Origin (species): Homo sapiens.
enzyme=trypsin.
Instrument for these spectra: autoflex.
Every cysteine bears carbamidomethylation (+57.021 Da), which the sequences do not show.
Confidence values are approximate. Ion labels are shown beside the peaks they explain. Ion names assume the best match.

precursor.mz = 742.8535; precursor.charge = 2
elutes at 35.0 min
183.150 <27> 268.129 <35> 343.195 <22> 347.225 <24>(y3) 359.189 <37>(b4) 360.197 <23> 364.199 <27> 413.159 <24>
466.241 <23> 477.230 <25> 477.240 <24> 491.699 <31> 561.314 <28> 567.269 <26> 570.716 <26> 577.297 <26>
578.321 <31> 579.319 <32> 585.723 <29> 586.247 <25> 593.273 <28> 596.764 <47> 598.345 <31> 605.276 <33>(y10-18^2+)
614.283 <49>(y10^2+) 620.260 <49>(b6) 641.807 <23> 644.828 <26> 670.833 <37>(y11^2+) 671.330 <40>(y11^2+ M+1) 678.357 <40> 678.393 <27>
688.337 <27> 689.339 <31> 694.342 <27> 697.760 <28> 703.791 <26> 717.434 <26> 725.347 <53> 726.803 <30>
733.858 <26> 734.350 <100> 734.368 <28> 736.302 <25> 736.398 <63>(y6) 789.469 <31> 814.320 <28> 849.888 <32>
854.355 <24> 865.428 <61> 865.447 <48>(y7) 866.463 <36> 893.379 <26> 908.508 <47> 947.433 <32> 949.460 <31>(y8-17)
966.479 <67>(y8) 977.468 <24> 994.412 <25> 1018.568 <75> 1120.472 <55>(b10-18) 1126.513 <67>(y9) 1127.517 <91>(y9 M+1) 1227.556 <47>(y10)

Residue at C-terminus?
Lysine, K.

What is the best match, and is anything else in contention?
#1 SGLTCTEQNFISK (firm)